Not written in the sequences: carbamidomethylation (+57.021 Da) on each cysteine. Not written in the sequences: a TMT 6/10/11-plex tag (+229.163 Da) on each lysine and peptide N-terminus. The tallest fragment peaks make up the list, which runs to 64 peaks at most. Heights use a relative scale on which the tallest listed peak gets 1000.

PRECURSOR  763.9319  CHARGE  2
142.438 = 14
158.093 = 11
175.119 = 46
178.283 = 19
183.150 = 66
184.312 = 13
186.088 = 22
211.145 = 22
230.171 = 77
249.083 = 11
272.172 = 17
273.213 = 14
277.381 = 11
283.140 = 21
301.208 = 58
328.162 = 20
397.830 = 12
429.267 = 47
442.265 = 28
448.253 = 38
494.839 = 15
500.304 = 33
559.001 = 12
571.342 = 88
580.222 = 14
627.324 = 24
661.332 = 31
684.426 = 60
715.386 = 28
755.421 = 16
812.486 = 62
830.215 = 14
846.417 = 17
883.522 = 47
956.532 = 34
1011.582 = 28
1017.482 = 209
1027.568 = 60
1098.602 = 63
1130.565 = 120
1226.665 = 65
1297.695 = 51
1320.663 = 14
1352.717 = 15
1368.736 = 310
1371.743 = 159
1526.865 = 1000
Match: AQAALQAQQVNR [very high]
Modifications: only the fixed ones; Molecular formula: C61[13C]4H112N21[15N]O20; Intensity explained: 60%; Protein match: Transcription initiation factor TFIID subunit 6 (Taf6, Q62311); Residues: 468-479; Species: Mus musculus; Neutral mass: 1525.849 Da; Stretches of unproven order: Q9-N11
Peak annotations: 158.093: y1-NH3; 175.119: y1; 230.171: tag ion; 273.213: a1; 301.208: b1; 328.162: internal QAQ; 429.267: b2; 500.304: b3; 571.342: b4; 627.324: y5-NH3; 684.426: b5; 715.386: y6; 755.421: precursor-NH3++; 812.486: b6; 883.522: b7; 956.532: y8; 1011.582: b8; 1027.568: y9; 1098.602: y10; 1226.665: y11; 1526.865: precursor

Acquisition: Species of origin: Mus musculus. Experimental condition: strain: C57BL/6J background; material: liver; tmt channels: wild type and ob/ob mouse livers. The sample was digested using trypsin. Mass spectrometer used: Orbitrap Fusion Lumos. Multiply charged fragments may be listed at their singly charged m/z, since the data were charge-deconvoluted.